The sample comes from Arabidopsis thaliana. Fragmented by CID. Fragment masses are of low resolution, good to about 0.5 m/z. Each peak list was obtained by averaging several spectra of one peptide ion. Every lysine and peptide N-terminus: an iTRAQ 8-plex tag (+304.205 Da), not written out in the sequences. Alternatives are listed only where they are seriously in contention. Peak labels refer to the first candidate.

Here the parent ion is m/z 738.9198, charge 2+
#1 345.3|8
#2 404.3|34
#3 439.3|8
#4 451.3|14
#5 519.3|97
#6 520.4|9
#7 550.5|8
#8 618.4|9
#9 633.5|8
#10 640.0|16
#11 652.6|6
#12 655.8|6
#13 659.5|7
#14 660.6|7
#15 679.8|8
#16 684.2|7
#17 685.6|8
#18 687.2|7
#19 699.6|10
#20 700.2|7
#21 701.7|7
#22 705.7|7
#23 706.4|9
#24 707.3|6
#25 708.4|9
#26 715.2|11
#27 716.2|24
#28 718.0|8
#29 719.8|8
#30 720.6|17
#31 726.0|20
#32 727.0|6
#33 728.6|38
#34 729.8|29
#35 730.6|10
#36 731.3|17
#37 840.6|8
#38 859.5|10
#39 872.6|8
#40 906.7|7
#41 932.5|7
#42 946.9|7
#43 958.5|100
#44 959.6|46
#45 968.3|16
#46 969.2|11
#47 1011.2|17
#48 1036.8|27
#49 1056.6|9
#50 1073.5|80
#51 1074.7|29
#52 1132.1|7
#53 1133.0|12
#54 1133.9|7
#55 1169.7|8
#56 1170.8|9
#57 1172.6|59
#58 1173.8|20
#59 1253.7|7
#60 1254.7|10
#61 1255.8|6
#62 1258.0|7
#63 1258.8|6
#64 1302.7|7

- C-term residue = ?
  R, arginine.

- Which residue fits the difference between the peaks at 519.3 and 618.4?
  The gap amounts to 99.1; the matching residue is valine (V) at residue mass 99.1.

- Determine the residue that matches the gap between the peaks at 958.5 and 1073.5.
  It works out to 115.0, which fits aspartate (D) (residue mass 115.0).

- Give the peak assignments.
  345.3 (y3 +AVR) | 731.3 (y7) | 859.5 (y8 +Q) | 958.5 (y9 +V) | 1073.5 (y10 +D) | 404.3 (b1 +V) | 519.3 (b2 +D) | 618.4 (b3 +V) | 1302.7 (b10) | 1056.6 (y10-NH3) | 520.4 (b2+i) | 959.6 (y9+i) | 1074.7 (y10+i)

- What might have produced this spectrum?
  VDVQGSIEAVR
Certainty: 99%